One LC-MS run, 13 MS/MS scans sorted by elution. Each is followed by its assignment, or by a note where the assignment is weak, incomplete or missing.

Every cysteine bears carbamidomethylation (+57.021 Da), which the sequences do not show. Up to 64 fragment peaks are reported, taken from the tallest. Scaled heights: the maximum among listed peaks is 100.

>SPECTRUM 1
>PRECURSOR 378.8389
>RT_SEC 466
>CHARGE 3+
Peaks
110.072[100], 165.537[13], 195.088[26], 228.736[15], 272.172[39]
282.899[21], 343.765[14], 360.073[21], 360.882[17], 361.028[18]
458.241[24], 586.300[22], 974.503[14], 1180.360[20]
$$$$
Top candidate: ESGADGASTSPR (confidence 60%)
Fragment assignments:
* 272.172 = y2

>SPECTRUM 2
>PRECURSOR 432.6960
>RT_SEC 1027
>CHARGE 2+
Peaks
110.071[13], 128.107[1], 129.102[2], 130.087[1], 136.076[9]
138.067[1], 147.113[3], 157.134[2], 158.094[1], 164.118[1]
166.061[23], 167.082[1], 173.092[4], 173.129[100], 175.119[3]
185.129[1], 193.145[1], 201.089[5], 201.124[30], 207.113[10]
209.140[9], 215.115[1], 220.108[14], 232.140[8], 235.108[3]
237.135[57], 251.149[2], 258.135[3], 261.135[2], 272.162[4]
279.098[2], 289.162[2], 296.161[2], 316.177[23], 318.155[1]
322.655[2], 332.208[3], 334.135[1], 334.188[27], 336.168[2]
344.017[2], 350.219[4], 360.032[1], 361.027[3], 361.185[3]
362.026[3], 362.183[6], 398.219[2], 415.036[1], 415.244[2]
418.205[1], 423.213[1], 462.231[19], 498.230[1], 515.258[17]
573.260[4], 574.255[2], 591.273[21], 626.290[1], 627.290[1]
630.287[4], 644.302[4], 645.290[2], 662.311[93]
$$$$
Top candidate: AYDPENR (confidence 90%)
PTMs: none
Bond coverage: 5 of 6
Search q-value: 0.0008
Fragment assignments:
* 515.258 = y4
* 207.113 = a2
* 136.076 = imm(Y)
* 630.287 = y5
* 235.108 = b2
* 175.119 = y1
* 258.135 = y4 2+
* 289.162 = y2
* 158.094 = y1-NH3
* 498.230 = y4-NH3
* 418.205 = y3

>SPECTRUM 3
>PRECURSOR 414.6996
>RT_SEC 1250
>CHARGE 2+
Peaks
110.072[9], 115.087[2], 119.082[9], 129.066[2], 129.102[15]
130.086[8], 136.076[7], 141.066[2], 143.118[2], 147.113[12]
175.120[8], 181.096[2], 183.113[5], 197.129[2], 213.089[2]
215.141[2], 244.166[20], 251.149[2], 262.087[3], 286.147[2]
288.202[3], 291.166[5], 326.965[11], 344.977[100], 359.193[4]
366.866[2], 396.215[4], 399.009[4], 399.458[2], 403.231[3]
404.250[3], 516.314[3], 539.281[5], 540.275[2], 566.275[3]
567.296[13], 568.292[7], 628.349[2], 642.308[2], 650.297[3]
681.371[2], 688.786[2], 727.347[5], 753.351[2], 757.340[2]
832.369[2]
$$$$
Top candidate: TCYLGSK (confidence 90%)
PTMs: only the fixed ones
Bond coverage: 5 of 6
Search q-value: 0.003
Organism: Homo sapiens
Fragment assignments:
* 129.102 = y1-H2O
* 147.113 = y1
* 130.086 = y1-NH3
* 136.076 = imm(Y)
* 727.347 = y6
* 291.166 = y3
* 404.250 = y4
* 262.087 = b2

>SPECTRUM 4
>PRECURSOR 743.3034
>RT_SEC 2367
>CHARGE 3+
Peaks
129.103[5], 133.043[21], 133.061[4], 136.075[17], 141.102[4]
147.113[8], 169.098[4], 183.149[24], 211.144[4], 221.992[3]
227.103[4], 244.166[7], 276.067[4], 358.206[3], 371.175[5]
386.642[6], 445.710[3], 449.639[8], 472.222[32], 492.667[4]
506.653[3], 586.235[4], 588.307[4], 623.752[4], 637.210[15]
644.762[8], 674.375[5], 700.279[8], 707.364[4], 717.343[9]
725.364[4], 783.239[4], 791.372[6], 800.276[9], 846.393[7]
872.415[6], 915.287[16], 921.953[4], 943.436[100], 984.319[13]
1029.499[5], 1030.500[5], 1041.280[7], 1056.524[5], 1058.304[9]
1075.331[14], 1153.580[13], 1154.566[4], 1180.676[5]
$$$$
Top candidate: M[Oxidation]M[Oxidation]NNNYDCPLPEEETNPK (confidence 99%)
PTMs: oxidation on M1 and oxidation on M2
Bond coverage: 12 of 17
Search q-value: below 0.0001
Organism: Homo sapiens
Fragment assignments:
* 943.436 = y8
* 472.222 = y8 2+
* 183.149 = int(PL-CO)
* 133.043 = imm(C(cam))
* 136.075 = imm(Y)
* 915.287 = b7
* 637.210 = b5
* 1075.331 = b8
* 1153.580 = y10
* 1058.304 = b8-NH3
* 717.343 = y6
* 800.276 = b6
* 700.279 = int(PEEETN)
* 147.113 = y1
* 244.166 = y2
* 846.393 = y7
* 1056.524 = y9
* 129.103 = y1-H2O
* 371.175 = int(CPL)
* 211.144 = int(PL)
* 227.103 = int(PE)
* 783.239 = b6-NH3
* 276.067 = int(DC)
* 588.307 = y5
* 586.235 = int(PEEET)
* 358.206 = y3

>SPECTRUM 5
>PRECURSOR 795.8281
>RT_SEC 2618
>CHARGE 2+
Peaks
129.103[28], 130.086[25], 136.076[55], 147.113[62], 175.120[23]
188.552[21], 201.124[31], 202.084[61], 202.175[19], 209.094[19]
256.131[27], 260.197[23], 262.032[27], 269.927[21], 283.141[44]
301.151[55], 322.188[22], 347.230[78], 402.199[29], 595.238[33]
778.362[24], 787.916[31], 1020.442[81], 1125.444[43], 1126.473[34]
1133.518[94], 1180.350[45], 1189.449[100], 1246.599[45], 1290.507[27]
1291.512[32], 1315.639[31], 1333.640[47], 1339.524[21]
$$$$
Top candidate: NSVTPDM[Oxidation]MEEMYK (confidence 40%) or NSVTPDMM[Oxidation]EEMYK (confidence 40%) or NSVTPDMMEEM[Oxidation]YK (confidence 5%)
Organism: Homo sapiens
Fragment assignments under the best match:
* 1189.449 = y9
* 147.113 = y1
* 202.084 = b2
* 301.151 = b3
* 136.076 = imm(Y)
* 283.141 = b3-H2O
* 595.238 = y9 2+
* 1291.512 = y10 isotope
* 402.199 = b4
* 129.103 = y1-H2O
* 1290.507 = y10
* 130.086 = y1-NH3

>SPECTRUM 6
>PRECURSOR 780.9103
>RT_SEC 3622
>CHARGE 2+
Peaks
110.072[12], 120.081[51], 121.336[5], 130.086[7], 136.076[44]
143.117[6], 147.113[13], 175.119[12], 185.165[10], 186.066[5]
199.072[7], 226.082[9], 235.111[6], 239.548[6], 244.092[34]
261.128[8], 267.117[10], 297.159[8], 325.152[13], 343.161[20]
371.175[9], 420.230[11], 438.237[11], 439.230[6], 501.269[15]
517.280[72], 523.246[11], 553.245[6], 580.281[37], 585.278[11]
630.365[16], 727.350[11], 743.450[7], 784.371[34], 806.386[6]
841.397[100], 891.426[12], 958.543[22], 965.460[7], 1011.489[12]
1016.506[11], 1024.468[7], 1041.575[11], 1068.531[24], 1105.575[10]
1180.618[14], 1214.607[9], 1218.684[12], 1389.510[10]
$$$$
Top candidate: ENVIM[Oxidation]SQILPCIK (confidence 99%)
PTMs: oxidation on M5
Bond coverage: 9 of 12
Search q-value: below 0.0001
Organism: Homo sapiens
Fragment assignments:
* 517.280 = y4
* 244.092 = b2
* 958.543 = y8
* 343.161 = b3
* 630.365 = y5
* 325.152 = b3-H2O
* 147.113 = y1
* 1041.575 = y9-CH4SO
* 438.237 = b4-H2O
* 420.230 = y3
* 1105.575 = y9
* 371.175 = int(LPC)
* 226.082 = b2-H2O
* 130.086 = y1-NH3
* 743.450 = y6

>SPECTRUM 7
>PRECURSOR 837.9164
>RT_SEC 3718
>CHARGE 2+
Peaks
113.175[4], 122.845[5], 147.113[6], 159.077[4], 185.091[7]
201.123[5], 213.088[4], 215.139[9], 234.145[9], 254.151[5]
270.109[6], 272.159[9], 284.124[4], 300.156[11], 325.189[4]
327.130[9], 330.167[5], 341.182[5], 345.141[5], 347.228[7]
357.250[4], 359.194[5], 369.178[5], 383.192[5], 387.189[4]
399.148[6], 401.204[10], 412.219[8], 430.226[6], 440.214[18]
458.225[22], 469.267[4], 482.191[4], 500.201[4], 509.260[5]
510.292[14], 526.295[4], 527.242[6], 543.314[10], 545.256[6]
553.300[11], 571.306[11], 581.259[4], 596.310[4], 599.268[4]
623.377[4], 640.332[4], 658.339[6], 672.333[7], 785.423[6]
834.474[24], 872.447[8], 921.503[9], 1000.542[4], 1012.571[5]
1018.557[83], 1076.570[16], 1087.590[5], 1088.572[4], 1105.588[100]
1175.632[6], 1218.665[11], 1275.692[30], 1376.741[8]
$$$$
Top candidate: DPGETVGGDEIVM[Oxidation]VIK (confidence 90%)
PTMs: oxidation on M13
Bond coverage: 6 of 15
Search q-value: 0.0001
Organism: Homo sapiens
Fragment assignments:
* 1076.570 = y10
* 185.091 = a2
* 270.109 = b3
* 399.148 = b4
* 147.113 = y1
* 1175.632 = y11
* 1012.571 = y10-CH4SO
* 581.259 = b6-H2O
* 213.088 = b2
* 482.191 = b5-H2O
* 599.268 = b6
* 500.201 = b5
Likely also present: ADLTGISPSPNLYLSK (2+, m/z 838.45): y2 234.145, b3 300.156, y3 347.228, b4 401.204, b5 458.225, y4 510.292, b6 571.306, y5 623.377, b7 658.339, y7 834.474, y8 921.503, y9 1018.557, y10 1105.588, y12 1275.692, y13 1376.741

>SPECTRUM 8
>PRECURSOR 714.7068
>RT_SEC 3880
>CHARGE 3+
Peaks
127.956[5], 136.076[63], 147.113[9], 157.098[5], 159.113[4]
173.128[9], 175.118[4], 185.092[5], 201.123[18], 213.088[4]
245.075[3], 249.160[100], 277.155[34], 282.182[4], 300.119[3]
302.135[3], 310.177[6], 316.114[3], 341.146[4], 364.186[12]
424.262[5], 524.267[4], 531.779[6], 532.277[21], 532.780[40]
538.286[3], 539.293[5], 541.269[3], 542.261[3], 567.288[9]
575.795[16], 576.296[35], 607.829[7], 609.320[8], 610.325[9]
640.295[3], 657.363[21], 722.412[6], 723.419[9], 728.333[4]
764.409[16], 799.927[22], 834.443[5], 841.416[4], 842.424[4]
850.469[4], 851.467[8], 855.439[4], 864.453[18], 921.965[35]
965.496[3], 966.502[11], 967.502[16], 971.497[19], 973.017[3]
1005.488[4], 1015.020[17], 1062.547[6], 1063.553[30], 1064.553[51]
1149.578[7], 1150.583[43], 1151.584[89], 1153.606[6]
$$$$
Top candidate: LSVDEAVDVGLVNEELRER (confidence 99%)
PTMs: none
Bond coverage: 9 of 18
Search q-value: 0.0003
Organism: Homo sapiens
Fragment assignments:
* 921.965 = y16 2+
* 799.927 = y14 2+
* 657.363 = y11 2+
* 971.497 = y17 2+
* 864.453 = y15 2+
* 201.123 = b2
* 1015.020 = y18 2+
* 764.409 = y13 2+
* 173.128 = a2
* 607.829 = y10 2+
* 855.439 = y15-H2O 2+
* 282.182 = b3-H2O
* 175.118 = y1
* 316.114 = int(DEA)
* 302.135 = int(SVD)
Likely also present: YISPDQLADLYK (2+, m/z 713.37): y1 147.113, b2 277.155, y2 310.177, b3 364.186, y4 538.286, y6 722.412, y7 850.469, y8 965.496, y9 1062.547, y10 1149.578

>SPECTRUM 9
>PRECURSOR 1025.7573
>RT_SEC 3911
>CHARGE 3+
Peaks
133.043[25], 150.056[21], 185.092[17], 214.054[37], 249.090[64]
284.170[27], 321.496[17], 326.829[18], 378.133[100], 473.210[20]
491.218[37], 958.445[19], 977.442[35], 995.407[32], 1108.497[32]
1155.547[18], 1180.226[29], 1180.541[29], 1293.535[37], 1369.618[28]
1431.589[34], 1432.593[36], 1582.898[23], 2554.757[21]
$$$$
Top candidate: TM[Oxidation]ELFCQTDQTCICYLCM[Oxidation]FQEHK (confidence 90%)
PTMs: oxidation on M2 and oxidation on M18
Bond coverage: 7 of 22
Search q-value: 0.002
Organism: Homo sapiens
Fragment assignments:
* 378.133 = b3
* 249.090 = b2
* 491.218 = b4
* 1432.593 = y10 isotope
* 1431.589 = y10
* 1108.497 = y8
* 995.407 = y7
* 284.170 = y2
* 133.043 = imm(C(cam))
* 473.210 = b4-H2O
* 185.092 = b2-CH4SO

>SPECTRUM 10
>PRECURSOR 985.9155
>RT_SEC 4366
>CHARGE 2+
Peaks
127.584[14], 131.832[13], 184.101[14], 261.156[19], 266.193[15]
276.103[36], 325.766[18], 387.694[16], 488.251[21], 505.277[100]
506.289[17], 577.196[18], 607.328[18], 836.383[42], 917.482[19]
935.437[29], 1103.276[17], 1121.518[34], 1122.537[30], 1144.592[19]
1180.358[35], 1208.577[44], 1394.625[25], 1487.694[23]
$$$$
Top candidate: AGM[Oxidation]EGDWSWVDDTPFNK (confidence 99%)
PTMs: oxidation on M3
Bond coverage: 8 of 16
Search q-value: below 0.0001
Organism: Homo sapiens
Fragment assignments:
* 505.277 = y4
* 1208.577 = y10
* 836.383 = y7
* 276.103 = b3
* 1121.518 = y9
* 935.437 = y8
* 1394.625 = y11
* 488.251 = y4-NH3
* 261.156 = y2
* 577.196 = b6

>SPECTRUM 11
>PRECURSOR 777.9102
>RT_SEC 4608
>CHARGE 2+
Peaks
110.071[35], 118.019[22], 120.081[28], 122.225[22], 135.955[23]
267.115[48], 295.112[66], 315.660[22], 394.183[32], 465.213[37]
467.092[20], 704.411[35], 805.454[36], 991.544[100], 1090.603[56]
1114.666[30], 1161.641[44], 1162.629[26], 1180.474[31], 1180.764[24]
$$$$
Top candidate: MYVAVWTPYGVLR (confidence 99%)
PTMs: none
Bond coverage: 6 of 12
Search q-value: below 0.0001
Organism: Homo sapiens
Fragment assignments:
* 991.544 = y8
* 295.112 = b2
* 1090.603 = y9
* 267.115 = a2
* 1161.641 = y10
* 465.213 = b4
* 805.454 = y7
* 704.411 = y6
* 394.183 = b3

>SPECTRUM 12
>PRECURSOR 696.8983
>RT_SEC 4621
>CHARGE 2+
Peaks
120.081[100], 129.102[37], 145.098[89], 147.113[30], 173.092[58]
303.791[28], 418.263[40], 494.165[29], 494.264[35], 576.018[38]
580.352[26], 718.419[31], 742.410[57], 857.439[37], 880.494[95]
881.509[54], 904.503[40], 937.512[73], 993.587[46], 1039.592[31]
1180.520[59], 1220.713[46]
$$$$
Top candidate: TAGGLIYWIGLTK (confidence 90%)
PTMs: none
Bond coverage: 5 of 12
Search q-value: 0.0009
Organism: Homo sapiens
Fragment assignments:
* 880.494 = y7
* 145.098 = a2
* 173.092 = b2
* 993.587 = y8
* 1220.713 = y11
* 418.263 = y4
* 129.102 = y1-H2O
* 147.113 = y1

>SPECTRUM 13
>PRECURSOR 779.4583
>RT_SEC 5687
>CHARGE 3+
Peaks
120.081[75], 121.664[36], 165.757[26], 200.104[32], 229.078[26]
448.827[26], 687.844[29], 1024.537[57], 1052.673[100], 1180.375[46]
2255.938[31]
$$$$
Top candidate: AQIQAVIDANIFPVLIEILQK (confidence 60%)
Fragment assignments:
* 1052.673 = y9
* 120.081 = imm(F)
* 1024.537 = b10
* 200.104 = b2

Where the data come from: Organism(s): Homo sapiens. Sample conditions: material: skin. Digestion: trypsin. The fragmentation method was HCD, and the measurements were made on Orbitrap Exploris 480.